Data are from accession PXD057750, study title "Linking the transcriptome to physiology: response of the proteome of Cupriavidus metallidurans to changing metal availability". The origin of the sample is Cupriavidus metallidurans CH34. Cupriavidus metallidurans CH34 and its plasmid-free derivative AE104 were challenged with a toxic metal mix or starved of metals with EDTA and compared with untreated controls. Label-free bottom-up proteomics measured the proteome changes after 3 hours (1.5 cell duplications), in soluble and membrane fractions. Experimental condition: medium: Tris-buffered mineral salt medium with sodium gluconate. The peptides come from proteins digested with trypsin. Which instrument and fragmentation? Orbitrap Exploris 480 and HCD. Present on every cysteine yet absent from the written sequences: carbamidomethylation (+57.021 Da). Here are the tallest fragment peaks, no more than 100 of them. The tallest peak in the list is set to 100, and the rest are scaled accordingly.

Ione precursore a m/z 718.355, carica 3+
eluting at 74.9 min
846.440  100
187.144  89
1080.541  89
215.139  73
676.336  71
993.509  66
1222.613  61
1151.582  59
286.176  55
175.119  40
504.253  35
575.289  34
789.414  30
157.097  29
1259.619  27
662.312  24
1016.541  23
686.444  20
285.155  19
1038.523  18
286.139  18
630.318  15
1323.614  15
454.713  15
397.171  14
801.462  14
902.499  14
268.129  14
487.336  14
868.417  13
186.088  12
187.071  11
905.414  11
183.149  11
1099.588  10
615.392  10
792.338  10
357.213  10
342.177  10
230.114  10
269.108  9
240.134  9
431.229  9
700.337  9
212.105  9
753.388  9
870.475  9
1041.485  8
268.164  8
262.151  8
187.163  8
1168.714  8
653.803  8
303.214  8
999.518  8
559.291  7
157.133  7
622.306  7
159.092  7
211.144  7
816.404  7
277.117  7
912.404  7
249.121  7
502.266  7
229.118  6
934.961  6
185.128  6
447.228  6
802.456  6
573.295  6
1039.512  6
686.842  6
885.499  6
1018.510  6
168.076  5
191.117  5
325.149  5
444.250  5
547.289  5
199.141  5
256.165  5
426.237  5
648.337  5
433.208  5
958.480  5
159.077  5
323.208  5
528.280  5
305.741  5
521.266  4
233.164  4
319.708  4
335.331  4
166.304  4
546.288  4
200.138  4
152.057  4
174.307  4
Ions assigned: y1 = 175.119 | y2 = 303.214 | y4 = 487.336 | y5 = 615.392 | y7 = 801.462 | y8 = 902.499 | y9 = 1016.541 | y11 = 1323.614 | y11++ = 662.312 | y16++ = 934.961 | b2 = 157.097 | b3 = 285.155 | b4 = 342.177 | y3-NH3++ = 200.138 | y9-NH3 = 999.518 | y10-CH4SO = 1099.588 | y10-H2O++ = 573.295 | y11-CH4SO = 1259.619 | y11-NH3++ = 653.803 | y18-H2O++ = 1039.512 | b3-NH3 = 268.129 | b4-NH3 = 325.149 | b7-NH3 = 700.337
Rank 1: GVQGVEFICM[+15.9949]NTDAQALKR, probability 99%
Calculated mass: 2152.0405 Da | Matched intensity: 20% | Bonds covered: 11 of 18 | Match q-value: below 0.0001 | Source protein: Cell division protein FtsZ (ftsZ, Q1LIN1) | Protein's organism: Cupriavidus metallidurans
Likely co-fragmented peptide: TLAASFGLTAGGQSR (2+), giving b2 = 215.139 | y2 = 262.151 | b3 = 286.176 | b4 = 357.213 | y4 = 447.228 | y5 = 504.253 | y6 = 575.289 | b7 = 648.337 | y7 = 676.336 | y9 = 846.440 | y10 = 993.509 | y11 = 1080.541 | y12 = 1151.582 | y13 = 1222.613